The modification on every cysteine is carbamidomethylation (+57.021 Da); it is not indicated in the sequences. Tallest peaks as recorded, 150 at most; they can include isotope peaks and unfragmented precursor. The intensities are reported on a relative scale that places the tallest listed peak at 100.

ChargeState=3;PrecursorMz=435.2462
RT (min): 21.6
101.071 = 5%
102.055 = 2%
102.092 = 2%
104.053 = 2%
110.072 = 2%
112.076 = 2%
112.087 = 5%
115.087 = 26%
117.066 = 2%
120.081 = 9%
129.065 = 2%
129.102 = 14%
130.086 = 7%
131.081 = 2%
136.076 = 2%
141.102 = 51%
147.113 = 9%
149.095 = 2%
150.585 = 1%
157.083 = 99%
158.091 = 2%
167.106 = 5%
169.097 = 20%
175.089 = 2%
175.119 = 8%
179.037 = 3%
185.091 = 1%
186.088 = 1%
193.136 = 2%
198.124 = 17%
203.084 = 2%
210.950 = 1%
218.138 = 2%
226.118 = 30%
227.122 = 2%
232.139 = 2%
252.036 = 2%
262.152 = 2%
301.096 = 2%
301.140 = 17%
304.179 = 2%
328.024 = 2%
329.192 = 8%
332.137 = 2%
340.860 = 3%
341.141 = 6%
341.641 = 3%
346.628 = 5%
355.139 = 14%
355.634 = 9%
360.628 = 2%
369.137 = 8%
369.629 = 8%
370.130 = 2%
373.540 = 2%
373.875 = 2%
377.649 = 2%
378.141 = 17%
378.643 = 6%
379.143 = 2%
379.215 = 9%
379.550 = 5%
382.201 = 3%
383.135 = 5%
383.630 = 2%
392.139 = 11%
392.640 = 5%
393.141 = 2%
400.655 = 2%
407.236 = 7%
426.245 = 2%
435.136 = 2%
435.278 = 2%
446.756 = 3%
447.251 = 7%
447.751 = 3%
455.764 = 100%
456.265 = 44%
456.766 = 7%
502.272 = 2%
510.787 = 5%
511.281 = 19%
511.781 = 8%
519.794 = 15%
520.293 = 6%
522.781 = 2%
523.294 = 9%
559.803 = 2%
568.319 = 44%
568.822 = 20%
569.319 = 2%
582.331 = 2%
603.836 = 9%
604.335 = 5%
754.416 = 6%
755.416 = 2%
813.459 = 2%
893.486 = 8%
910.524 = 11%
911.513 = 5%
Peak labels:
y1 175.12
y2 232.14
y3 329.19
y7 813.46
y7++ 407.24
y8 910.52
y8++ 455.76
y9++ 519.79
y10++ 568.32
y10+++ 379.22
y11++ 603.84
b2 169.10
y1-NH3 158.09
y8-NH3 893.49
y8-H2O++ 446.76
y8-NH3++ 447.25
y9-H2O++ 510.79
y9-NH3++ 511.28
y10-NH3++ 559.80
a2 141.10
internal PS 185.09
internal PQ-CO 198.12
internal PQ 226.12
internal PSQLR 582.33
Imm-Q 101.07
Imm-R-NH3 112.09
internal PQ M+1 227.12
y10+++ M+1 379.55
y8-NH3++ M+1 447.75
y8++ M+1 456.27
y8++ M+2 456.77
y9-NH3++ M+1 511.78
y9++ M+1 520.29
y10++ M+1 568.82
y10++ M+2 569.32
y11++ M+1 604.34
Interpretation: PAPQPSQLRPGR
Certainty: secure, 99%
Runners-up: none
Molecular formula: C56H94N20O16; Error: +0.8 ppm; Explained intensity: 56%; Bond coverage: 8 of 11; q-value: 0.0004; Measured neutral mass: 1302.717 Da; Specificity: one end was not made by the enzyme; Residues the ladder does not order: S6-R9

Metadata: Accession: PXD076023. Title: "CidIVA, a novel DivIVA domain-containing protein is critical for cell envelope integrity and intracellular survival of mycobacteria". Sample details: organism: Mycobacterium smegmatis; material: cell lysate immunoprecipitate; treatment: anti-FLAG pull-down; time: 12 h growth. Enzymatic digestion was performed using trypsin. Fragment spectra were generated by HCD and measured on orbitrap.